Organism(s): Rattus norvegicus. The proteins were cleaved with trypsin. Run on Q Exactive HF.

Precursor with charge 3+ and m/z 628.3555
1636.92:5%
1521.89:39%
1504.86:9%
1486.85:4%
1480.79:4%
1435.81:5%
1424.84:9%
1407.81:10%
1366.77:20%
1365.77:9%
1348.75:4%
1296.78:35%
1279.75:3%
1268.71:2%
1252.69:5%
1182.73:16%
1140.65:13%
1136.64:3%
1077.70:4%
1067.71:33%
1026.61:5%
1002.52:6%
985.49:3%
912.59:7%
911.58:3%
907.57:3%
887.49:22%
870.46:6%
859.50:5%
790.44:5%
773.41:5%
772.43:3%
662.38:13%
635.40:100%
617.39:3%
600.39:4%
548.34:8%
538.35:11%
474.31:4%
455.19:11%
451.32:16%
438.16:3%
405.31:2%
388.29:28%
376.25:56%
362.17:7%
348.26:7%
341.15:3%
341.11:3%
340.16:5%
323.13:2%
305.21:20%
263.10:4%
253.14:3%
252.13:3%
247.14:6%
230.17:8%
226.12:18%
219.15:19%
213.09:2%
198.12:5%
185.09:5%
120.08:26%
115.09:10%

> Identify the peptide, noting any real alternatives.
VFDPQNDK[TMTpro]PSK[TMTpro]
Match confidence: 99%

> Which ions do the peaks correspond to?
635.40 y3
1521.89 y8
1296.78 y6
1067.71 y4
120.08 imm F
887.49 internal-PQNDK[TMTpro]
305.21 intact tag
219.15 a2
226.12 internal-PQ
1182.73 y5
451.32 y1
662.38 internal-NDK[TMTpro]
538.35 y2
455.19 internal-DPQN
1407.81 y7-NH3
1424.84 y7
1504.86 y8-NH3
548.34 internal-DK[TMTpro]
362.17 b3
247.14 b2
198.12 internal-PQ-CO
1636.92 y9
790.44 internal-QNDK[TMTpro]
340.16 internal-PQN
185.09 internal-PS
263.10 internal-FD
1279.75 y6-NH3
341.15 internal-DPQ
617.39 y3-H2O
213.09 internal-DP

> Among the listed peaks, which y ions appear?
y1, y2, y3, y4, y5, y6, y7, y8 and y9.

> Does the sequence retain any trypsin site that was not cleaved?
None were missed.

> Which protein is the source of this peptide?
Actin-related protein 2/3 complex subunit 3 (Arpc3_predicted, A6J198), residues 140 to 150; the same sequence is also encoded elsewhere (other genes: 1).